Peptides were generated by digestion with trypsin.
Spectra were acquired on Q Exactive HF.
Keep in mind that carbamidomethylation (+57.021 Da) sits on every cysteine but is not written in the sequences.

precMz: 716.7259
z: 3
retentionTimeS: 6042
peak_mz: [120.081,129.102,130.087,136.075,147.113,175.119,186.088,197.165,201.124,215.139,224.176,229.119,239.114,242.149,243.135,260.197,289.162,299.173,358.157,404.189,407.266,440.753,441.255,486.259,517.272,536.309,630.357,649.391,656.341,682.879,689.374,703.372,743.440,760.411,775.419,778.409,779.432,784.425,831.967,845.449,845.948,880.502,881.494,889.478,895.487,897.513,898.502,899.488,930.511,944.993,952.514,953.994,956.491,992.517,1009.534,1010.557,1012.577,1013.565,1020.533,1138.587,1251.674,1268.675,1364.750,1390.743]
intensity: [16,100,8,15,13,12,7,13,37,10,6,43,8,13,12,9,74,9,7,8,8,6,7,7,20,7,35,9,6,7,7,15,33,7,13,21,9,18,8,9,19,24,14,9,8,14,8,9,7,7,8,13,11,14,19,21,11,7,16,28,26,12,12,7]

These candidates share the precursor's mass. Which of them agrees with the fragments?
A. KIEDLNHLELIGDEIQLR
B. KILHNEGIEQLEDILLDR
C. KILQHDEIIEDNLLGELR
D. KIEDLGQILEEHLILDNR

KIEDLGQILEEHLILDNR (D).

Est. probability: 99%
Fragment annotation:
y1 175.119
y2 289.162
y3 404.189
y4 517.272
y5 630.357
y6 743.440
y7 880.502
y7++ 440.753
y8 1009.534
y9 1138.587
y10 1251.674
y11 1364.750
y11++ 682.879
y13++ 775.419
y14++ 831.967
y15++ 889.478
y16++ 953.994
y17++ 1010.557
b4 486.259
b7 784.425
b8 897.513
b11 1268.675
b12++ 703.372
b16++ 930.511
y8-NH3 992.517
y16-H2O++ 944.993
b2-H2O 224.176
internal GQ 186.088
internal IE-CO 215.139
internal QI 242.149
internal IE 243.135
internal LGQ 299.173
y7++ isotope 441.255
Likely also present: VELQSKVDLLNQEIEFLK, charge 3, m/z 715.73; its peaks: y1 147.113, b2 229.119, y2 260.197, y3 407.266, y4 536.309, y5 649.391, b8 899.488, y8 1020.533